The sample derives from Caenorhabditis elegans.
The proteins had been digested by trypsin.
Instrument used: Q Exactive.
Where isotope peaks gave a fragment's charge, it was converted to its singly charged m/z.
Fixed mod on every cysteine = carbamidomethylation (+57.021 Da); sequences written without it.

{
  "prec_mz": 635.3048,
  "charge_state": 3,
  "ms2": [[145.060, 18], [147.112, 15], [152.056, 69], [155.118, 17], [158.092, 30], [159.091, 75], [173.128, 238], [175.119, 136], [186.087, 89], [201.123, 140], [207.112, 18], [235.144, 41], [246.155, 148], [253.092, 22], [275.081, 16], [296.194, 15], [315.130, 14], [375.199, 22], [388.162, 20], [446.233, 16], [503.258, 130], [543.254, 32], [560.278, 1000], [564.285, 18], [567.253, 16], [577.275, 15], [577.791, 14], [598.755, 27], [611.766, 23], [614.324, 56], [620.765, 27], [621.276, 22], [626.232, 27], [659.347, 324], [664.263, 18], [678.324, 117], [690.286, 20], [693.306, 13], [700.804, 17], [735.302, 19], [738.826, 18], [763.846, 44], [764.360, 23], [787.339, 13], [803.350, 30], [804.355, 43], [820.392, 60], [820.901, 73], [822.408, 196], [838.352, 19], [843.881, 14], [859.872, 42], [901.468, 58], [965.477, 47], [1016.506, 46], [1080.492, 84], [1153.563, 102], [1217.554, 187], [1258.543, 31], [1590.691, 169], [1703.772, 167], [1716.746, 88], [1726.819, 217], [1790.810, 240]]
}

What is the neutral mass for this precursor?
Using (m/z − 1.00728) × 3, the mass is 1902.893 Da.

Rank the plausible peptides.
1. LSLNCVHDSSINELM(ox)R (0.99)

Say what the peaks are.
y15 1790.810
a2 173.128
y15-CH4SO 1726.819
y10 1217.554
y13 1590.691
y14 1703.772
b2 201.123
y1 175.119
y5 678.324
y10-CH4SO 1153.563
y9 1080.492
y8-CH4SO 901.468
y5-CH4SO 614.324
y8 965.477
y1-NH3 158.092
internal LNC 388.162
y4 564.285
y12²⁺ 738.826
b3-H2O 296.194
y14-NH3²⁺ 843.881
y13-NH3²⁺ 787.339

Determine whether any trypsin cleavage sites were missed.
No.